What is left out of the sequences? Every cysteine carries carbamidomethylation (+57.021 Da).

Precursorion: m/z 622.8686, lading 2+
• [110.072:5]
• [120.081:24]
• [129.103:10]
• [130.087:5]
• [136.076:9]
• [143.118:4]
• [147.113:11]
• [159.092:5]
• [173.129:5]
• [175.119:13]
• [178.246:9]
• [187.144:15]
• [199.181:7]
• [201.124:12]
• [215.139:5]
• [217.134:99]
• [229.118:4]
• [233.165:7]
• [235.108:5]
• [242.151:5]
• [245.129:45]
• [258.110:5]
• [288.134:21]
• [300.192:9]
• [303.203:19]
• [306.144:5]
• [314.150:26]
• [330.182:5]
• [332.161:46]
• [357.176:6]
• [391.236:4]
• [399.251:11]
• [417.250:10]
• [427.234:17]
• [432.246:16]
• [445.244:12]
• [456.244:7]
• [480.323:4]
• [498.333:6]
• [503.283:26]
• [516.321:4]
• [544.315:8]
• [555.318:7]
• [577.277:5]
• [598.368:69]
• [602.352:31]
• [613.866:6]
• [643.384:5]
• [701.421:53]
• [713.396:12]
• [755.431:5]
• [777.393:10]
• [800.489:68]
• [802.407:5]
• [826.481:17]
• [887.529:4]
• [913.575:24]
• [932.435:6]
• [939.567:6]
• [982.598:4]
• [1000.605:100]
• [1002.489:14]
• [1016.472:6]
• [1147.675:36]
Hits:
#1 PFSIVVVAEGVK | high
Formula: C59H97N13O16
Theoretical neutral mass: 1243.7176 Da
Neutral mass: 1243.723 Da
Peaks accounted for:
* 147.113 = y1 +K
* 303.203 = y3 +GV
* 432.246 = y4 +E
* 503.283 = y5 +A
* 602.352 = y6 +V
* 701.421 = y7 +V
* 800.489 = y8 +V
* 913.575 = y9 +I
* 1000.605 = y10 +S
* 1147.675 = y11 +F
* 245.129 = b2 +PF
* 332.161 = b3 +S
* 445.244 = b4 +I
* 544.315 = b5 +V
* 643.384 = b6 +V
* 129.103 = y1-H2O
* 130.087 = y1-NH3
* 982.598 = y10-H2O
* 314.150 = b3-H2O
* 427.234 = b4-H2O
* 217.134 = a2
* 417.250 = a4
* 516.321 = a5
* 613.866 = precursor-H2O^2
* 173.129 = internal SI-CO
* 201.124 = internal SI
* 235.108 = internal FS
* 258.110 = internal AEG
* 300.192 = internal SIV
* 357.176 = internal VAEG
* 120.081 = imm(F)

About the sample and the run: Sample species: Moorella thermoacetica ATCC 39073. Conditions of this sample: strain: ATCC 39073. The sample was digested using trypsin. Which instrument and fragmentation? Orbitrap Fusion Lumos and HCD.